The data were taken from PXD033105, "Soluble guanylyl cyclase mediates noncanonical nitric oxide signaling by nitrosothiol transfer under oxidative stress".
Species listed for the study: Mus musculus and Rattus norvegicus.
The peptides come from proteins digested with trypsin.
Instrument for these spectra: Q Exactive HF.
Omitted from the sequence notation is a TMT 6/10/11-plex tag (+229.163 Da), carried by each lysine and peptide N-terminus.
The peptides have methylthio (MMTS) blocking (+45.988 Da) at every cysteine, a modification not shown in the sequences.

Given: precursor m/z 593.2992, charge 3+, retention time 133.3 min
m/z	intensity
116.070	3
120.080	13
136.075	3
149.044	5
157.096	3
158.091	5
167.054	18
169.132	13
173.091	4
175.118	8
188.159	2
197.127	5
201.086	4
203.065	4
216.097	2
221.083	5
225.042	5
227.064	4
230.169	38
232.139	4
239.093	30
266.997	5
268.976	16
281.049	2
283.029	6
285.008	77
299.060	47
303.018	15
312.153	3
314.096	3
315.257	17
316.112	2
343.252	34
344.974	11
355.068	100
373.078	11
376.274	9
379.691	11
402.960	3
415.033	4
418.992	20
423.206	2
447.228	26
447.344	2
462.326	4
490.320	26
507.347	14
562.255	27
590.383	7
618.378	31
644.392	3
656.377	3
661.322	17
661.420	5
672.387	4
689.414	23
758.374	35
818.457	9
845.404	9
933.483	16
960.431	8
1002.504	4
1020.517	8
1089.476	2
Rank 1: LFQAEDSPVDSQGR (prob. 0.99)
PTMs: only the fixed ones; Chemical formula: C73[13C]4H121N20[15N]O27; Precursor mass error: -4.9 ppm; Intensity explained: 50%; Bonds covered: 12 of 13; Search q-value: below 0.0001; Observed mass: 1776.876 Da; Order not shown by the fragments: S11-Q12
Peaks accounted for:
116.070	3	?
120.080	13	Imm-F
136.075	3	?
149.044	5	?
157.096	3	?
158.091	5	y1-17
167.054	18	?
169.132	13	internal PV-28
173.091	4	internal AE-28
175.118	8	y1
188.159	2	?
197.127	5	internal PV
201.086	4	internal AE
203.065	4	internal DS
216.097	2	internal SQ
221.083	5	?
225.042	5	?
227.064	4	?
230.169	38	tag ion
232.139	4	y2
239.093	30	?
266.997	5	?
268.976	16	?
281.049	2	?
283.029	6	?
285.008	77	?
299.060	47	?
303.018	15	?
312.153	3	internal PVD
314.096	3	?
315.257	17	a1
316.112	2	internal AED
343.252	34	b1
344.974	11	?
355.068	100	?
373.078	11	?
376.274	9	?
379.691	11	y7^2+
402.960	3	?
415.033	4	?
418.992	20	?
423.206	2	y8^2+
447.228	26	y4
447.344	2	?
462.326	4	a2
490.320	26	b2
507.347	14	?
562.255	27	y5
590.383	7	a3
618.378	31	b3
644.392	3	?
656.377	3	?
661.322	17	y6
661.420	5	a4
672.387	4	b4-17
689.414	23	b4
758.374	35	y7
818.457	9	b5
845.404	9	y8
933.483	16	b6
960.431	8	y9
1002.504	4	b7-18
1020.517	8	b7
1089.476	2	y10